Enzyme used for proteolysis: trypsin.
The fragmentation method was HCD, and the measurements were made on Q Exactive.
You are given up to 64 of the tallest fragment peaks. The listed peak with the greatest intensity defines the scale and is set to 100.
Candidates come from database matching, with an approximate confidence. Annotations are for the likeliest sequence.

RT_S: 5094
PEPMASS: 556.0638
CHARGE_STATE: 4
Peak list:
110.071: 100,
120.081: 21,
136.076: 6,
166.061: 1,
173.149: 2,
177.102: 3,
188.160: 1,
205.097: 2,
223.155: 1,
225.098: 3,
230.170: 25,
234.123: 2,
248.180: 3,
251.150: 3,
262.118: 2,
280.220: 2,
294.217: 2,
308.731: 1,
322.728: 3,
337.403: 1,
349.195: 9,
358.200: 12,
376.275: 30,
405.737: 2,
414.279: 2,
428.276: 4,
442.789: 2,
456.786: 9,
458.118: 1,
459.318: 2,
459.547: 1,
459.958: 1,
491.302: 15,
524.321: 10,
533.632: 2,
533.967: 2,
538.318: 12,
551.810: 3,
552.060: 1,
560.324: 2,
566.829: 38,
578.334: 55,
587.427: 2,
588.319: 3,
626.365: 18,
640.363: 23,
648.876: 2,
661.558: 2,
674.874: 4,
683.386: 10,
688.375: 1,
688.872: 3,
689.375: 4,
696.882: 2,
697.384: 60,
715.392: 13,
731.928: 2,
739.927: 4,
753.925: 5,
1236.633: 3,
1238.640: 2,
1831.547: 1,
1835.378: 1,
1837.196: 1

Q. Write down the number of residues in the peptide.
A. The peptide has 14 residues.

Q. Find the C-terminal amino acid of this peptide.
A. Residue: lysine (K).

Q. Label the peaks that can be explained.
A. 376.275 [y1 +K[+229.1629]], 491.302 [y2 +D], 578.334 [y3 +S], 715.392 [y4 +H], 358.200 [y4++], 587.427 [b1 +[+229.1629]-K[+229.1629]], 294.217 [b1++], 322.728 [b2++ +G], 428.276 [b4++ +PN], 456.786 [b5++ +G], 538.318 [b6++ +Y], 566.829 [b7++ +G], 640.363 [b8++ +F], 697.384 [b9++ +N], 753.925 [b10++ +L], 560.324 [y3-H2O], 349.195 [y4-H2O++], 405.737 [y5-H2O++], 688.375 [b9-H2O++], 688.872 [b9-NH3++], 551.810 [prec-NH3++++], 177.102 [internal GF-CO], 205.097 [internal GF], 223.155 [internal LH-CO], 225.098 [internal HS], 234.123 [internal FN-CO], 251.150 [internal LH], 262.118 [internal FN], 110.071 [immonium H], 120.081 [immonium F], 136.076 [immonium Y], 230.170 [whole tag], 552.060 [prec-NH3++++ isotope], 689.375 [b9-NH3++ isotope]

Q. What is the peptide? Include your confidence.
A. [+229.1629]-K[+229.1629]GPNGYGFNLHSDK[+229.1629], 99%

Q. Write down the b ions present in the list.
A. b1, b2, b4, b5, b6, b7, b8, b9 and b10.

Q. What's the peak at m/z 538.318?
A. Ion b6++ is the peak at m/z 538.318: the first 6 residues (KGPNGY), charge 2+.